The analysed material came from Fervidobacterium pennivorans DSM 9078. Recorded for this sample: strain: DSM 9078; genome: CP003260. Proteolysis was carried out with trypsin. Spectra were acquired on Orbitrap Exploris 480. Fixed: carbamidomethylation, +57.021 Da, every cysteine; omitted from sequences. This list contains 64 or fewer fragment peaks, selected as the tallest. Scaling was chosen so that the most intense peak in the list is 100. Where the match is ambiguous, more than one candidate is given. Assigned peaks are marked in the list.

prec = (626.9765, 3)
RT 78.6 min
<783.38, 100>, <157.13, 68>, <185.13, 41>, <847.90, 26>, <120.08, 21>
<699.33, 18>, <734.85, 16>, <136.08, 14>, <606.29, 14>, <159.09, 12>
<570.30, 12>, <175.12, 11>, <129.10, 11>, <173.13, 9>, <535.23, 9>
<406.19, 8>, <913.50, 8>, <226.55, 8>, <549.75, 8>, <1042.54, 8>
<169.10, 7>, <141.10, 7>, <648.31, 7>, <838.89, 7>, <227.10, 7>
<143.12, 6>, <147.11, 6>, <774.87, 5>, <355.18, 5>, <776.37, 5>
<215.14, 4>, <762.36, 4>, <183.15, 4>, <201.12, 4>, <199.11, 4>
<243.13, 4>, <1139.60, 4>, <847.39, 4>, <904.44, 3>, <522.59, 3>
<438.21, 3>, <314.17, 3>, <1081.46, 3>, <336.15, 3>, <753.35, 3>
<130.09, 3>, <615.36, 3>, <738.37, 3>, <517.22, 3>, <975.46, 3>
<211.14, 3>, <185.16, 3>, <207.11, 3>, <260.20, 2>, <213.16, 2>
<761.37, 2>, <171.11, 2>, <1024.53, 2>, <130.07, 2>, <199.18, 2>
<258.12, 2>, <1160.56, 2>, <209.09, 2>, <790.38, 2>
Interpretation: no confident match